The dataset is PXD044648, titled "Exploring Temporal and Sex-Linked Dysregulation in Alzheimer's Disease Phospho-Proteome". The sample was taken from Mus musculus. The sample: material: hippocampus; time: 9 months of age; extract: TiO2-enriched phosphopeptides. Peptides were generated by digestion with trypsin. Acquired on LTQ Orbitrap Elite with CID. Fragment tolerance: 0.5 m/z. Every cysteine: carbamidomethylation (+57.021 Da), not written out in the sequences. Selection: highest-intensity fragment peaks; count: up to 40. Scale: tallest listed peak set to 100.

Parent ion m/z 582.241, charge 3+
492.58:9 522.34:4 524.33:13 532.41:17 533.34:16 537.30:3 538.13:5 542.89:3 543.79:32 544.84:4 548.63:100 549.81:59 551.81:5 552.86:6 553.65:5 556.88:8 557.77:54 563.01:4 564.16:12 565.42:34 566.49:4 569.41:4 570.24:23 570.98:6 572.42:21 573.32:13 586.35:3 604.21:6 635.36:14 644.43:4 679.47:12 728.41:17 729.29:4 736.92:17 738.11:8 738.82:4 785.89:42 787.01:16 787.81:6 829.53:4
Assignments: 522.34 [y9 2+]; 570.24 [b7-H2O or y11-H2O 2+]; 728.41 [b16 2+ or y6-H2O]; 785.89 [b17 2+]
Peptide call: DGDGDGAGGAPEEMPVDR (low)
Measured neutral mass: 1743.701 Da